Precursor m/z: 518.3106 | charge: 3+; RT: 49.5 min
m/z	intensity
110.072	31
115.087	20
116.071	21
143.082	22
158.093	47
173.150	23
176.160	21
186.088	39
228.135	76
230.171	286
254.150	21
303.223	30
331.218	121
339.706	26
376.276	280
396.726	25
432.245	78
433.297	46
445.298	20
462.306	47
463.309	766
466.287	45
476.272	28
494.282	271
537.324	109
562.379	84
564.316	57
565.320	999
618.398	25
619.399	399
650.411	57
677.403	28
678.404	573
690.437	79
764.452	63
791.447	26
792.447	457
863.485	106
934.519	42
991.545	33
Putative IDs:
- [TMT6plex]-TYALNAAGVSK[TMT6plex] | 0.99
Modified residues: a TMT 6/10/11-plex tag on the N-terminus and a TMT 6/10/11-plex tag on K11
Explained intensity: 91%
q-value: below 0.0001
Protein: Titin (Ttn, A2ASS6)
Residues: 30704-30714
Protein's organism: Mus musculus
Measured neutral mass: 1551.910 Da
Assigned peaks: 376.276 [y1+] | 463.309 [y2+] | 562.379 [y3+] | 619.399 [y4+] | 690.437 [y5+] | 331.218 [b1+] | 494.282 [b2+] | 565.320 [b3+] | 678.404 [b4+] | 792.447 [b5+] | 863.485 [b6+] | 934.519 [b7+] | 991.545 [b8+] | 445.298 [y2-H2O+] | 476.272 [b2-H2O+] | 303.223 [a1+] | 466.287 [a2+] | 537.324 [a3+] | 650.411 [a4+] | 764.452 [a5+] | 115.087 [int. AA-CO] | 143.082 [int. AA] | 158.093 [int. NA-CO] | 186.088 [int. NA] | 228.135 [int. LN] | 230.171 [tag ion]

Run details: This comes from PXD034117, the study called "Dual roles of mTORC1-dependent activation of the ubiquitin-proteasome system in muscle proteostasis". The sample under study is from Mus musculus. Sample conditions: material: skeletal muscle. The protease here was trypsin. Spectra from Q Exactive HF.